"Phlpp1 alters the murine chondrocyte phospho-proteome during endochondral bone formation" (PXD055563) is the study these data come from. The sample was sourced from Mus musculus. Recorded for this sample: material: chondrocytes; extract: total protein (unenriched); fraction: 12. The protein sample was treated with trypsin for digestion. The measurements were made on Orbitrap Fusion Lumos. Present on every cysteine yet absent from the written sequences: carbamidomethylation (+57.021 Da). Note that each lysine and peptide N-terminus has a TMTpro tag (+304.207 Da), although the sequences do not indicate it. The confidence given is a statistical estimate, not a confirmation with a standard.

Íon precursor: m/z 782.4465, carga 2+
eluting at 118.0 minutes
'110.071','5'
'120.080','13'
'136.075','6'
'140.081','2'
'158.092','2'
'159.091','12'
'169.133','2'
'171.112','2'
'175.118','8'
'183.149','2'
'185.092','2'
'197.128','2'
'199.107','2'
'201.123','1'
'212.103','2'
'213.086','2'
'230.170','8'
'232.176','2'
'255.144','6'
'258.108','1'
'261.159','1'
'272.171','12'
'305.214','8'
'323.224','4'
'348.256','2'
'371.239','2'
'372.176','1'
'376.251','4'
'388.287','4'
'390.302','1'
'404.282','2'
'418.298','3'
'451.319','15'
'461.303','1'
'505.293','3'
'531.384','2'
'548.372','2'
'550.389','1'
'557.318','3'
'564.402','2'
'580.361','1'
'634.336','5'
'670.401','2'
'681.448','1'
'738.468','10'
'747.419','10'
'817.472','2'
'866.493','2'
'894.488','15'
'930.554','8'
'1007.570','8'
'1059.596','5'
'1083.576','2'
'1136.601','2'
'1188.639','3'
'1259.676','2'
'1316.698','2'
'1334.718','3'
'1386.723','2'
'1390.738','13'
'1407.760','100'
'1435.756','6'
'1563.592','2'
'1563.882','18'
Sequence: AEELFLWVPR
Conf.: confident
Chemical formula: C69[13C]7H115N15[15N]2O18
Monoisotopic mass: 1562.8782 Da
Backbone bonds with an ion: 9 of 9
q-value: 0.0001
Organism: Mus musculus
Observed mass: 1562.878 Da
Residues whose order the peaks leave open: none
Assignments: F immonium 120.080, y1-17 158.092, W immonium 159.091, y1 175.118, y2-17 255.144, y2 272.171, cleaved tag 305.214, a1 348.256, y3 371.239, EEL internal 372.176, b1 376.251, b2 505.293, y4 557.318, b3 634.336, y5 670.401, b4 747.419, y6 817.472, a5 866.493, b5 894.488, y7 930.554, b6 1007.570, y8 1059.596, y9 1188.639, precursor 1563.882